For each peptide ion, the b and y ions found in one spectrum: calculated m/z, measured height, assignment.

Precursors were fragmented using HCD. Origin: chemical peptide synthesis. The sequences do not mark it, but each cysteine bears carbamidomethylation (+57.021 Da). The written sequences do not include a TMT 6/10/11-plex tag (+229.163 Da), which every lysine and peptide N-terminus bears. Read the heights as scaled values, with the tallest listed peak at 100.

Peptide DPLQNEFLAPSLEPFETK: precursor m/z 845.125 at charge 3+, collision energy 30
345.197/7[b1] 376.276/8[y1] 425.747/20[y5(2+)] 477.323/15[y2] 555.334/9[b3]
606.366/11[y3] 638.853/42[y9(2+)] 674.372/11[y10(2+)] 683.393/17[b4] 753.434/10[y4]
850.487/100[y5] 926.478/37[b6] 979.530/15[y6] 1073.547/32[b7] 1186.631/26[b8]
1257.668/59[b9] 1276.699/50[y9] 1347.736/6[y10]

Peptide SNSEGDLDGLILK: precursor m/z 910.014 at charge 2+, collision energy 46
317.202/63[b1] 376.276/87[y1] 431.245/53[b2] 489.360/54[y2] 518.277/36[b3]
602.444/17[y3] 647.320/37[b4] 704.341/16[b5] 715.528/3[y4] 772.549/12[y5]
819.368/100[b6] 887.576/2[y6] 932.452/9[b7] 1000.660/1[y7] 1047.479/40[b8]
1104.501/31[b9] 1217.585/6[b10]

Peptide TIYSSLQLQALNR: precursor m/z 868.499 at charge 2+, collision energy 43
175.119/50[y1] 289.162/10[y2] 331.218/100[b1] 402.246/6[y3] 444.302/53[b2]
473.283/12[y4] 601.342/4[y5] 607.365/34[b3] 694.397/37[b4] 714.426/6[y6]
781.429/48[b5] 842.484/3[y7] 894.513/13[b6] 955.568/3[y8] 1022.572/15[b7]
1042.600/3[y9] 1129.632/6[y10] 1135.656/2[b8] 1292.696/5[y11] 1405.780/3[y12]

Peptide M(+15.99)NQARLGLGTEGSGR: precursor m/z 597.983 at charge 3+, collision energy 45
175.119/76[y1] 232.140/14[y2] 319.172/9[y3] 376.194/100[y4] 377.206/17[b1]
423.726/1[b5(2+)] 491.249/5[b2] 505.237/23[y5] 508.779/1[b7(2+)] 551.802/4[y11(2+)]
587.320/7[y12(2+)] 593.832/2[b9(2+)] 606.284/18[y6] 619.307/9[b3] 651.350/7[y13(2+)]
663.306/74[y7] 690.344/3[b4] 708.371/30[y14(2+)] 708.877/18[b11(2+)] 776.390/23[y8]
833.411/79[y9] 946.495/50[y10] 1415.735/3[y14]

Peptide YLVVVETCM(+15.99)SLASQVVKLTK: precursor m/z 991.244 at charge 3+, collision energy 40
376.276/53[y1] 393.234/69[b1] 474.336/11[y4(2+)] 477.323/33[y2] 506.318/93[b2]
523.871/13[y5(2+)] 573.405/6[y6(2+)] 590.407/25[y3] 605.386/94[b3] 637.434/8[y7(2+)]
680.950/10[y8(2+)] 704.454/100[b4] 716.469/10[y9(2+)] 773.011/5[y10(2+)] 803.523/56[b5]
816.527/5[y11(2+)] 932.565/43[b6] 947.665/23[y4] 1033.613/21[b7] 1046.734/27[y5]
1145.802/15[y6] 1193.644/6[b8] 1273.861/5[y7] 1360.893/16[y8] 1431.930/13[y9]

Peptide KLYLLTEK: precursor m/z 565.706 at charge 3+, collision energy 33
294.218/19[b1(2+)] 303.687/2[y3(2+)] 350.760/34[b2(2+)] 376.276/35[y1] 432.291/88[b3(2+)]
488.833/100[b4(2+)] 505.318/28[y2] 545.375/81[b5(2+)] 587.428/6[b1] 595.899/22[b6(2+)]
606.366/71[y3] 660.421/14[b7(2+)] 719.450/45[y4] 832.534/23[y5] 863.576/5[b3]
976.660/7[b4] 995.597/8[y6] 1089.744/3[b5] 1108.682/5[y7]

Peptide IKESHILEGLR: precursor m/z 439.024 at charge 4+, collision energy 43
175.119/51[y1] 288.203/2[y2] 343.254/10[b1] 345.224/47[y3] 350.760/20[b2(2+)]
351.887/2[b5(3+)] 415.281/92[b3(2+)] 458.797/100[b4(2+)] 474.267/40[y4] 527.326/30[b5(2+)]
587.351/48[y5] 700.435/8[y6] 829.555/2[b3] 916.587/2[b4]

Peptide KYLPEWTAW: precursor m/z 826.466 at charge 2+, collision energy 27
205.097/8[y1] 276.134/7[y2] 377.182/3[y3] 545.339/21[b5(2+)] 587.428/4[b1]
638.379/37[b6(2+)] 688.903/88[b7(2+)] 724.421/100[b8(2+)] 750.491/5[b2] 789.357/11[y6]
863.576/28[b3] 902.441/3[y7] 1065.504/2[y8] 1089.671/14[b5] 1275.750/10[b6]
1376.798/10[b7] 1447.835/4[b8]

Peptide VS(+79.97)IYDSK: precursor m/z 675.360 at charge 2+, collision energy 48
329.239/88[b1] 376.276/42[y1] 463.308/100[y2] 578.335/20[y3] 741.398/11[y4]
854.482/3[y5]